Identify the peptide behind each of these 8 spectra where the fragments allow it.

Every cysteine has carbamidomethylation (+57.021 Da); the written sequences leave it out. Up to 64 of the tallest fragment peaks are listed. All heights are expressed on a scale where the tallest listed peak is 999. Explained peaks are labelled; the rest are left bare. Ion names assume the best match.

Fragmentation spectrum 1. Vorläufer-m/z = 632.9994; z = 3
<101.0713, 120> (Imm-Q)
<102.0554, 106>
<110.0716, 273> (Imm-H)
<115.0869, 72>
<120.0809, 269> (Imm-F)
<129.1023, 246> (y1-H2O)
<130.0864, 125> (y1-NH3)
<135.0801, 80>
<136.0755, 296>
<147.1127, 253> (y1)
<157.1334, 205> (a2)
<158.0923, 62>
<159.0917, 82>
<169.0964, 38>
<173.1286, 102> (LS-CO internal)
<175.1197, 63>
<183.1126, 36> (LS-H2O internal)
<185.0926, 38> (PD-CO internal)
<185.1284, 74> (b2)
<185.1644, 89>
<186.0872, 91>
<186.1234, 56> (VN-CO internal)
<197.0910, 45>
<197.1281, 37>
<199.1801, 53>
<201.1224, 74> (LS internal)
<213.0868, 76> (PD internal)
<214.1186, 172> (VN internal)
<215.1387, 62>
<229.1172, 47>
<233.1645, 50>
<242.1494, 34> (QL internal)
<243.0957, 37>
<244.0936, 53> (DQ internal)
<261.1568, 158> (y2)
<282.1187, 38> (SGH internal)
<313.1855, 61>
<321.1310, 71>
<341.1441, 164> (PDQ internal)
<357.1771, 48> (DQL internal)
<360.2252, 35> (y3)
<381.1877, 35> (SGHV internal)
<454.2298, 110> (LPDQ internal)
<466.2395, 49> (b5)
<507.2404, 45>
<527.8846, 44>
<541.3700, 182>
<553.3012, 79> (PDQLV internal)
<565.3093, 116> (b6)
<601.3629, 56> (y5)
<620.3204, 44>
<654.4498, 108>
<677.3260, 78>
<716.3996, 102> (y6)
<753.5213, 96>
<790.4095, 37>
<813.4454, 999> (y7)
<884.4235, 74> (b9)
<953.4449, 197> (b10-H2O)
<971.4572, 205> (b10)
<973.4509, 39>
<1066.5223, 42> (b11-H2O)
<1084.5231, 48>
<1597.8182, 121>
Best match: ALSGHVGFDSLPDQLVNK - very high, 99%
PTMs: none | Formula: C84H133N23O27 | Share of listed intensity explained: 67% | Bond coverage: 11 of 17

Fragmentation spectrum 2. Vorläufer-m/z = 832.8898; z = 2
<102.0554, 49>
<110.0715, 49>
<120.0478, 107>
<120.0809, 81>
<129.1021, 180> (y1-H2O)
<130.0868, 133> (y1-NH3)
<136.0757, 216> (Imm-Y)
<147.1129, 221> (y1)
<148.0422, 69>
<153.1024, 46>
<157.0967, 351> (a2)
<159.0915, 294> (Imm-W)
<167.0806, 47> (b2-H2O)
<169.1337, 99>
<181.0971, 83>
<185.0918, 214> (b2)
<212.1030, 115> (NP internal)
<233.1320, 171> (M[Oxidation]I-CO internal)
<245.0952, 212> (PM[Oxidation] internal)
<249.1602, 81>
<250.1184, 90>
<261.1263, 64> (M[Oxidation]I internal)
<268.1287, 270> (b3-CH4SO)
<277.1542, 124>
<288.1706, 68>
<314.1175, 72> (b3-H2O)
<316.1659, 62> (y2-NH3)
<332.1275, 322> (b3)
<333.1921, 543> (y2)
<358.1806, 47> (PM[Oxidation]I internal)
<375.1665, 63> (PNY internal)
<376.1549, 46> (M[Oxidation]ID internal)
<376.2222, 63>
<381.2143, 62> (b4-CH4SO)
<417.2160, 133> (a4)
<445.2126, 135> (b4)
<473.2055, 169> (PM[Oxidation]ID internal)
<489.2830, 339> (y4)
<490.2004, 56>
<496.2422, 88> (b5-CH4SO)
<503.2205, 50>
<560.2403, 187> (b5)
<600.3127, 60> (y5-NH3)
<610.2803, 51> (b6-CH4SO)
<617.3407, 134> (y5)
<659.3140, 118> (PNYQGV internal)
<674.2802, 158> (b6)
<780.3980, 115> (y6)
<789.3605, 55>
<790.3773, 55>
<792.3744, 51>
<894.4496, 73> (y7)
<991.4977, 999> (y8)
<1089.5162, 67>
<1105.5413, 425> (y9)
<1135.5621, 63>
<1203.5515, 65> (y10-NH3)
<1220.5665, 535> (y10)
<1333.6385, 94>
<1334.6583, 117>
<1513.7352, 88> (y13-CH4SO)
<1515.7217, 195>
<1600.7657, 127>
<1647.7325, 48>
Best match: SPM[Oxidation]IDNPNYQGVWK - very high, 99%
PTMs: oxidation on M3 | Formula: C74H109N19O23S | Share of listed intensity explained: 79% | Bond coverage: 11 of 13

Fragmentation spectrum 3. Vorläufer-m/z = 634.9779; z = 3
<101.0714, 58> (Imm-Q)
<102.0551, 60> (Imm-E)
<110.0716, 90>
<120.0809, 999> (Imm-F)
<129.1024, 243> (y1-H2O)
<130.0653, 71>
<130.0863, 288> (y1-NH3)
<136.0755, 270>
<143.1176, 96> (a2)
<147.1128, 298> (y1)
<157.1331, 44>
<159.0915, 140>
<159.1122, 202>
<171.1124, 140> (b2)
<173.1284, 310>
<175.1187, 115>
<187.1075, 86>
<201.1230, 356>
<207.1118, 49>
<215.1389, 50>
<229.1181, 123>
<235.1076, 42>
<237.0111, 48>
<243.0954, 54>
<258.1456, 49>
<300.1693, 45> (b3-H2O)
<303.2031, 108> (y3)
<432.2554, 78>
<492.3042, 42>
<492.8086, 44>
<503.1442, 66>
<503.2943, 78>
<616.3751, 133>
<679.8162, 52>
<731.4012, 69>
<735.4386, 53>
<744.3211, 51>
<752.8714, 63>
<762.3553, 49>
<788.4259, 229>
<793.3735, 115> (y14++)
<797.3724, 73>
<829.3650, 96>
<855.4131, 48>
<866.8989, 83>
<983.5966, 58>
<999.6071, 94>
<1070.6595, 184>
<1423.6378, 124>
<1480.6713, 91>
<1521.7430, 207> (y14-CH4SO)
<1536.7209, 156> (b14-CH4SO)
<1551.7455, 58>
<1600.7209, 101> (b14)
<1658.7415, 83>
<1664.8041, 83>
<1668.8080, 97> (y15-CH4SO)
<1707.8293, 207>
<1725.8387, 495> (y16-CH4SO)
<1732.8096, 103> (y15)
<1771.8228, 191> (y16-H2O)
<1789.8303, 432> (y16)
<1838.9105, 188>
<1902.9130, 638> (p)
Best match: LGFSEVELVQM[Oxidation]VVDGVK plus a calcium ion in place of two protons (+37.947 Da), site not determined - low, 40%

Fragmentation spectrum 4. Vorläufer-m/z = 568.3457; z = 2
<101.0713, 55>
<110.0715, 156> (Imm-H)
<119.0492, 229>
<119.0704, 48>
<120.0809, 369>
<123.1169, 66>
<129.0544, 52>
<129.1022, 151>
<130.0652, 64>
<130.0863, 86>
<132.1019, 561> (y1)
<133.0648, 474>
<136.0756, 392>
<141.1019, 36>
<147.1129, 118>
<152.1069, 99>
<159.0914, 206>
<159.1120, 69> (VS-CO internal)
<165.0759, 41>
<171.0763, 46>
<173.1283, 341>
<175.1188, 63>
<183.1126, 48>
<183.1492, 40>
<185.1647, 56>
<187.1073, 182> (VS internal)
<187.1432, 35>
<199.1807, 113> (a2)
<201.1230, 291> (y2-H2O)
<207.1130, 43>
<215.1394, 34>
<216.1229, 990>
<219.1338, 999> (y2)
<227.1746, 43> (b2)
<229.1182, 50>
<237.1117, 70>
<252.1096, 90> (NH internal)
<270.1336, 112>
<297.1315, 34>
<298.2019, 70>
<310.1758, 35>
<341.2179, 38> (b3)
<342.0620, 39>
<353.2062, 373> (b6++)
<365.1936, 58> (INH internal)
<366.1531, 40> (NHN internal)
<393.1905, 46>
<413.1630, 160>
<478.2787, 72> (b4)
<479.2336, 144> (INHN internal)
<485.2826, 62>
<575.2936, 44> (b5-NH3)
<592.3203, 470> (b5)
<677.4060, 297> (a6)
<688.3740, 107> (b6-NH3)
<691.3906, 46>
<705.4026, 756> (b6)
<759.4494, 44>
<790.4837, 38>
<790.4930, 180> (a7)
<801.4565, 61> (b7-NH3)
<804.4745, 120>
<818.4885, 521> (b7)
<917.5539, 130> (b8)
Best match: IINHNLLVSL - very high, 99%
PTMs: none | Formula: C52H90N14O14 | Share of listed intensity explained: 53% | Bond coverage: 8 of 9

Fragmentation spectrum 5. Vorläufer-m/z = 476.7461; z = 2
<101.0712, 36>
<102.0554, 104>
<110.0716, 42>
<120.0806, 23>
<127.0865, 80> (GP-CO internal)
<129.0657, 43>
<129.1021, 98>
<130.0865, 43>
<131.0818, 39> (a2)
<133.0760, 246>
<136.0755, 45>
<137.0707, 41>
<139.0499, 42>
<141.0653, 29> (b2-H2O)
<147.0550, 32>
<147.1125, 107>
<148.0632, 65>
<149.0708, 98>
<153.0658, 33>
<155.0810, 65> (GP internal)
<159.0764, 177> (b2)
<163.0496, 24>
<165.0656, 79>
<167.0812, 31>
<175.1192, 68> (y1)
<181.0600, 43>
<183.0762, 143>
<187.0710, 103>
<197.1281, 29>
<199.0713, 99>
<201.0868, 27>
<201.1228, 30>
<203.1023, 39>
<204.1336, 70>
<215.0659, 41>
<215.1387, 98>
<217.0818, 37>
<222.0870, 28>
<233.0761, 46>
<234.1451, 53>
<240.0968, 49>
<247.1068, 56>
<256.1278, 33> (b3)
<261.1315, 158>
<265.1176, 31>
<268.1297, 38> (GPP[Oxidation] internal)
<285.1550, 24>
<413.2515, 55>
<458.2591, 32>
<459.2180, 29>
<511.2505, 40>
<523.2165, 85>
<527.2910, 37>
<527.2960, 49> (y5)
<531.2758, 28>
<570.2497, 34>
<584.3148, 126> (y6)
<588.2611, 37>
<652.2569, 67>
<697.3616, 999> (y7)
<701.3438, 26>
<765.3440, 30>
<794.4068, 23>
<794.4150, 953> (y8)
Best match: TGPP[Oxidation]GPTGPR - high, 90%
PTMs: oxidation on P4 | Formula: C40H65N13O14 | Share of listed intensity explained: 47% | Bond coverage: 5 of 9

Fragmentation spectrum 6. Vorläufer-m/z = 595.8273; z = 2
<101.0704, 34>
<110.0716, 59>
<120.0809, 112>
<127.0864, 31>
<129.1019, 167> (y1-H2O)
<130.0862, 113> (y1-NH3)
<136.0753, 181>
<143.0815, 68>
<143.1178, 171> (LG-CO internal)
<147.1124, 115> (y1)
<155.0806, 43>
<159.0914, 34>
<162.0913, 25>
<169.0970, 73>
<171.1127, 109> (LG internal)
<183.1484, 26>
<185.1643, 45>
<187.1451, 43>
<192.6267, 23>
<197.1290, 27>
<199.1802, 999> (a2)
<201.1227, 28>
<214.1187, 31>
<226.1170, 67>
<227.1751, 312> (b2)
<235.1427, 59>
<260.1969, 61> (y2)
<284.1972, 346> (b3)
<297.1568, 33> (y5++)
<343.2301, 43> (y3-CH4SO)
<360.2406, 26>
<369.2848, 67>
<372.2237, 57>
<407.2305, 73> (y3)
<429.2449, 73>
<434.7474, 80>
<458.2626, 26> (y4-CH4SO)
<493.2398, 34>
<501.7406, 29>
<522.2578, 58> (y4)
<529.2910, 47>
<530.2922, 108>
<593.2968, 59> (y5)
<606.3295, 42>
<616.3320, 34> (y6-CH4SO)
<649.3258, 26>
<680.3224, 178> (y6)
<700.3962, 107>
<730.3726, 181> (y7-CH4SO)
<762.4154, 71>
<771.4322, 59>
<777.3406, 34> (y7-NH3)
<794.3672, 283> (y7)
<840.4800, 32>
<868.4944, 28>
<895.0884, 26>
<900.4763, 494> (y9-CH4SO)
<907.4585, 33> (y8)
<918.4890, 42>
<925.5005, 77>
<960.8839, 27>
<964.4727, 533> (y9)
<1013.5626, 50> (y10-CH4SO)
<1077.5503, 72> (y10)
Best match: LLGLNSADM[Oxidation]LK - very high, 99%
PTMs: oxidation on M9 | Formula: C51H91N13O17S | Share of listed intensity explained: 69% | Bond coverage: 10 of 10

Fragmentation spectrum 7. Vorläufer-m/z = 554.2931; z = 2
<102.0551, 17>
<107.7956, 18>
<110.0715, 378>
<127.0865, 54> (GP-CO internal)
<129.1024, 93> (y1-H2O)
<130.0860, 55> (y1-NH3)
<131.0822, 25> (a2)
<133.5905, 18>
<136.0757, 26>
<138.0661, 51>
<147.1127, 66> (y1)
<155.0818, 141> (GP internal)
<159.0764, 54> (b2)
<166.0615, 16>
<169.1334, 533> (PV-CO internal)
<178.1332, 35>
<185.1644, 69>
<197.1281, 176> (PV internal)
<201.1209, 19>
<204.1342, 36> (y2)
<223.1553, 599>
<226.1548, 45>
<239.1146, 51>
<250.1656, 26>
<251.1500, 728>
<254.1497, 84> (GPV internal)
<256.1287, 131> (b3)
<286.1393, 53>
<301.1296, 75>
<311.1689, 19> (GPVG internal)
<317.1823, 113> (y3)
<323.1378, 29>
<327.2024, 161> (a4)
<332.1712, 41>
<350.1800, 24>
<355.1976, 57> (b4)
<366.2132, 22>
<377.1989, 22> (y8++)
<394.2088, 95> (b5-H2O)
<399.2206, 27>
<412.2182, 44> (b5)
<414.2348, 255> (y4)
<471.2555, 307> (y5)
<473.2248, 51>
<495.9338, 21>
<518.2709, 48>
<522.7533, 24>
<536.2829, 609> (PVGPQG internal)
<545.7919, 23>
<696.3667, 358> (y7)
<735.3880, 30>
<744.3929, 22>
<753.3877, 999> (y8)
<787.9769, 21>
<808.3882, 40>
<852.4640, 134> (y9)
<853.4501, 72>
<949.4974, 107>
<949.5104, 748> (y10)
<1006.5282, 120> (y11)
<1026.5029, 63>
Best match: TGPVGPQGPP[Oxidation]GK - moderate, 75%

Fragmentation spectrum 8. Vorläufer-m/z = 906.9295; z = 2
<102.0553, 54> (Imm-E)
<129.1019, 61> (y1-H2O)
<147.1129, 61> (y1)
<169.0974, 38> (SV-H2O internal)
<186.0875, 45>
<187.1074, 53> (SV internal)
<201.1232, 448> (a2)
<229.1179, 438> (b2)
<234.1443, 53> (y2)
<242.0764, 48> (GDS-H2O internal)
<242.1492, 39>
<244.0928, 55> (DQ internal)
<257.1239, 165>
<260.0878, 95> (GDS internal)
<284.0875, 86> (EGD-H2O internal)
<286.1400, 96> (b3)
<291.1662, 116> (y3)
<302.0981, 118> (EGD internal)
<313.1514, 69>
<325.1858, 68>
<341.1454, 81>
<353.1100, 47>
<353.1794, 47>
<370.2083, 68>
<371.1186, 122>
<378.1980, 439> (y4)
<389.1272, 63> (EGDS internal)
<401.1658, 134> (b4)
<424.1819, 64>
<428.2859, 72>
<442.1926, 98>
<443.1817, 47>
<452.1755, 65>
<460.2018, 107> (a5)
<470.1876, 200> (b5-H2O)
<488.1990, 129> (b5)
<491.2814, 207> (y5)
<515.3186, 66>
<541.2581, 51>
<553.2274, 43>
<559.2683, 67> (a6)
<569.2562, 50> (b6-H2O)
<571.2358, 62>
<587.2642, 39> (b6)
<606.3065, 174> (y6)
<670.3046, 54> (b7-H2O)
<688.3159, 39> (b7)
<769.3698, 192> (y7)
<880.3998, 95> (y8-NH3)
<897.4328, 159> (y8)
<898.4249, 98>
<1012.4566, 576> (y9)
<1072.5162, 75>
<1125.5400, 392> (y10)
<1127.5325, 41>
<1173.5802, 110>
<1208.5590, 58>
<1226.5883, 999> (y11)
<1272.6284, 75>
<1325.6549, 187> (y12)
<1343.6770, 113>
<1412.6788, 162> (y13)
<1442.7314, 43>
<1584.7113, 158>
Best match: VEGDSVTLDQYDISGSK - moderate, 75%

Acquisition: Origin (species): Danio rerio. Proteins were digested with trypsin. Spectra were acquired on Q Exactive. Fragment m/z values are singly charged equivalents where a charge could be assigned, and as recorded otherwise.